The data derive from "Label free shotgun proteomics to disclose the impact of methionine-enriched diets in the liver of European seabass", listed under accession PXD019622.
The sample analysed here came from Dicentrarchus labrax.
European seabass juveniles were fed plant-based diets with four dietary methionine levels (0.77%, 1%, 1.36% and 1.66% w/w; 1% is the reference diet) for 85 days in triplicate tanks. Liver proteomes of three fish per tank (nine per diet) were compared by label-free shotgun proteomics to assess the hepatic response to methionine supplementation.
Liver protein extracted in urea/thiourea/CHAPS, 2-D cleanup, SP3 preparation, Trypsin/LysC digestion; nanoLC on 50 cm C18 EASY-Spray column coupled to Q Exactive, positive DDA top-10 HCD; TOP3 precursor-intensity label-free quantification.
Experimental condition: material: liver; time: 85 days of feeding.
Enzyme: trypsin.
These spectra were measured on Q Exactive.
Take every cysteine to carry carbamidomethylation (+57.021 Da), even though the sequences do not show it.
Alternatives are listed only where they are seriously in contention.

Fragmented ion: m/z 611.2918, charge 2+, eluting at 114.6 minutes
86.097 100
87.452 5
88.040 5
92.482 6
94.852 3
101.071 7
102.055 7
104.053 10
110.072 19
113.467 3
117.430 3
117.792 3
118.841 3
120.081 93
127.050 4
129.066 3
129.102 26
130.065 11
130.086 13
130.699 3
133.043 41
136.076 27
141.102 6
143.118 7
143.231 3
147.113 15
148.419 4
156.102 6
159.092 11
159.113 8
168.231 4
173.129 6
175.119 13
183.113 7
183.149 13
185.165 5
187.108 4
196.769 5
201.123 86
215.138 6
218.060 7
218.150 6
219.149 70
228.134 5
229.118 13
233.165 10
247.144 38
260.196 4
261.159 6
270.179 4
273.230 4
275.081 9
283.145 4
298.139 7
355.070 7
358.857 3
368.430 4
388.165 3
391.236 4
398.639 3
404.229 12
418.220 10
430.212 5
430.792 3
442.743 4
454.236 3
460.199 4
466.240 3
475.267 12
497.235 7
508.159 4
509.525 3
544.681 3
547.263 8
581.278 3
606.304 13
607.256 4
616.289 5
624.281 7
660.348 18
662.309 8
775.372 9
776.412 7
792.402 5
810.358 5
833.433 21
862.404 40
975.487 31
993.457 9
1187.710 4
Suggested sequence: DICGGLMAWAK, 99%
Mods: only the fixed ones
Chemical formula: C53H84N14O15S2
Theoretical neutral mass: 1220.5682 Da
Precursor mass error: +0.7 ppm
Bond coverage: 8 of 10
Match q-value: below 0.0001
Species: Dicentrarchus labrax
Observed mass: 1220.569 Da
Order not shown by the fragments: D1-I2, G5-L6
Marked peaks:
  147.113 y1
  218.150 y2
  404.229 y3
  475.267 y4
  606.304 y5
  776.412 y7
  833.433 y8
  993.457 y9
  497.235 y9 2+
  229.118 b2
  129.102 y1-H2O
  130.086 y1-NH3
  88.040 a1
  201.123 a2
  228.134 internal GGL
  275.081 internal CGG
  388.165 internal ICGG
  460.199 internal MAWA
  86.097 L/I immonium
  104.053 M immonium
  133.043 C(cam) immonium
  159.092 W immonium